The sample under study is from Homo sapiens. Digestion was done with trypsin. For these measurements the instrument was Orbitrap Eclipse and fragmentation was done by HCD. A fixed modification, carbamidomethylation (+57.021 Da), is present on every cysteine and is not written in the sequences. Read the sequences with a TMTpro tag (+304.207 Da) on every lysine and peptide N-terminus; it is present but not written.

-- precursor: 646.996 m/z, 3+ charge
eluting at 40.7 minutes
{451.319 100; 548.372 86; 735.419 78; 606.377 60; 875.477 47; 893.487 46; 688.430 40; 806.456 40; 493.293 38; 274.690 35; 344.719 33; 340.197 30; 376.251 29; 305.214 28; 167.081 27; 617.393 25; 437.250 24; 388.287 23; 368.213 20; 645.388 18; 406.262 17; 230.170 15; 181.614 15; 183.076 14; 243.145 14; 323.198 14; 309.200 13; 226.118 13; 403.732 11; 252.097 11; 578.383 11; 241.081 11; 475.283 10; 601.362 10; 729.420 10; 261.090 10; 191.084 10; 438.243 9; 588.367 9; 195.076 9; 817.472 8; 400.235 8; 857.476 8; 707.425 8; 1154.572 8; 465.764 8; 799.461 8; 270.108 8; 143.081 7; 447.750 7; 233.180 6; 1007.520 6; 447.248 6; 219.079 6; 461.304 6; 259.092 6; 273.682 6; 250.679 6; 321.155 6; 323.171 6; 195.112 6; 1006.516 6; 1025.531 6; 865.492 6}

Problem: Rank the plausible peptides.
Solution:
  TSLEASMEAS[+79.9663]PK	0.99

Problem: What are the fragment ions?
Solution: 191.084 -> int. SM-CO | 219.079 -> int. SM | 261.090 -> int. ME | 274.690 -> y2++ | 305.214 -> intact tag | 309.200 -> y3-H3PO4++ | 344.719 -> y4-H3PO4++ | 406.262 -> b1+ | 451.319 -> y1+ | 475.283 -> b2-H2O+ | 493.293 -> b2+ | 548.372 -> y2+ | 578.383 -> a3+ | 588.367 -> b3-H2O+ | 606.377 -> b3+ | 617.393 -> y3-H3PO4+ | 688.430 -> y4-H3PO4+ | 707.425 -> a4+ | 735.419 -> b4+ | 806.456 -> b5+ | 817.472 -> y5-H3PO4+ | 865.492 -> a6+ | 875.477 -> b6-H2O+ | 893.487 -> b6+ | 1006.516 -> b7-H2O+ | 1007.520 -> b7-H2O+ isotope